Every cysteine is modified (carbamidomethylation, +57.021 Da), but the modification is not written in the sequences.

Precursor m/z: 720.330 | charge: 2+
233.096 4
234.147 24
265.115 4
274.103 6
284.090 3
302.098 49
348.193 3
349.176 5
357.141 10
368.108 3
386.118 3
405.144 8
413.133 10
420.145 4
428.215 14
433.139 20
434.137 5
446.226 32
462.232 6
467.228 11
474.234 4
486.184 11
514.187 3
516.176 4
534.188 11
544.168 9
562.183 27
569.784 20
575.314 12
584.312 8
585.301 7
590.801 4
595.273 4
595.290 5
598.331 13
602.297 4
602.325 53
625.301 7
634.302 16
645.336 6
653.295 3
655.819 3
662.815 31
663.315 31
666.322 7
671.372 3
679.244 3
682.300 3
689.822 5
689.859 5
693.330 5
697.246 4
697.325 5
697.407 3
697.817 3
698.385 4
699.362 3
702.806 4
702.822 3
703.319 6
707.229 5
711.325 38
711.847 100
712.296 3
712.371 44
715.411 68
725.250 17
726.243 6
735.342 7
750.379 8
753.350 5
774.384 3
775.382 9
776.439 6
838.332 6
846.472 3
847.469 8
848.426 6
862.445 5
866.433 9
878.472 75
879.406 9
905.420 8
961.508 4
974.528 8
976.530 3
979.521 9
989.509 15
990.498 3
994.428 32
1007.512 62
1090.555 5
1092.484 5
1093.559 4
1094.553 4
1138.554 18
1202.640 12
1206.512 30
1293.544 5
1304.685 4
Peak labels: y7 878.472, y6 715.411, y5 602.325, precursor-H2O++ 711.325, b8 994.428, y4 446.226, y11++ 663.315, b10 1206.512, b5 562.183, y2 234.147, b6 725.250, y4-H2O 428.215, y5-H2O 584.312, y5-NH3 585.301, b7 838.332, b11 1293.544, y3 349.176, y6-NH3 698.385, y6-H2O 697.407
Shortlist:
1) NGQM(+15.99)DYLRPDSK, 99%
Elemental formula: C59H94N18O22S | Intensity explained: 38% | Bond coverage: 8 of 11 | From protein: S-adenosylmethionine synthase (EDS130_LOCUS17905, A0A814L8D9) | Order not shown by the fragments: G2-D5
Probable co-eluting peptide: HTLDGAASLLNSNK (2+), giving y4 462.232, b4 467.228, y5 575.314, b7 666.322, b8 753.350, y8 846.472, b9 866.433, y10 974.528, b10 979.521, b11 1093.559, y12 1202.640

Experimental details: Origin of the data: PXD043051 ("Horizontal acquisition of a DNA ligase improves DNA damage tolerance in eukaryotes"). Origin (species): Adineta vaga. Sample conditions: material: whole animal soluble protein extract. Proteins were proteolysed with trypsin. Measurements were performed with timsTOF Pro as the instrument.